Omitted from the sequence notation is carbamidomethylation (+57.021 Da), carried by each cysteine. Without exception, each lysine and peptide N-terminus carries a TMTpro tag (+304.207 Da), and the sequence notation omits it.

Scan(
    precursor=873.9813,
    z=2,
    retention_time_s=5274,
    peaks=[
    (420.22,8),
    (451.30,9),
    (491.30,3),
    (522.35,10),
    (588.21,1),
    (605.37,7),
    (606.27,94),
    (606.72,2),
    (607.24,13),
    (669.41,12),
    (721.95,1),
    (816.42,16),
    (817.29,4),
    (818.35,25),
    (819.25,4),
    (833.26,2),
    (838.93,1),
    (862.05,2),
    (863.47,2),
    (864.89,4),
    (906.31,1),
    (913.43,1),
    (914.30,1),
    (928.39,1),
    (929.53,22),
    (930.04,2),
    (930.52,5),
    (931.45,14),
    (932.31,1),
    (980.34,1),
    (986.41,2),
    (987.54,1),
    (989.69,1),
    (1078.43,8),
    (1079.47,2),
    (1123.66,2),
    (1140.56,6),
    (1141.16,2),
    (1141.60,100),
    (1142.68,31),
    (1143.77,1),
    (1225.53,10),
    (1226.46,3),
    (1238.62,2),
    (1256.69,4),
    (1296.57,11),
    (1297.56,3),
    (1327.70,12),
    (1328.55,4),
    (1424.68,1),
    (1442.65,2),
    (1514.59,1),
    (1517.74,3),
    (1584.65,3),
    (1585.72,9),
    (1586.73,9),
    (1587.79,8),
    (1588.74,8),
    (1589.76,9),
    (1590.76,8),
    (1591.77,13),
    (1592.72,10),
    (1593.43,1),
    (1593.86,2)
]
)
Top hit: DADPDIFFAK (confidence 0.99)
Mods: only the fixed ones
Formula: C69[13C]14H125N13[15N]4O23
Calculated monoisotopic mass: 1745.9485 Da
Mass error: -0.3 ppm
Bonds covered: 8 of 9
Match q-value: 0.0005
Precursor neutral mass: 1745.948 Da
Explained peaks: 1141.60: y7; 606.27: b3; 1142.68: y7 13C; 818.35: b5; 929.53: y5; 816.42: y4; 931.45: b6; 669.41: y3; 1327.70: y9; 1296.57: b9; 522.35: y2; 1225.53: b8; 451.30: y1; 1078.43: b7; 420.22: b1; 864.89: p-18(2+); 1256.69: y8; 817.29: y4 13C; 1328.55: y9 13C; 819.25: b5 13C; 1297.56: b9 13C; 1226.46: b8 13C; 491.30: b2; 1079.47: b7 13C; 932.31: b6 13C; 913.43: b6-18

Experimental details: Source organism: Macaca mulatta. The sample: run type: fraction series; material: seminal fluid; mixed conditions: pre-THC, moderate THC, heavy THC and post-discontinuation samples plus pooled reference. Digest: trypsin. Data acquired on Orbitrap Fusion. Low-resolution MS/MS; allow 0.5 m/z on fragment masses.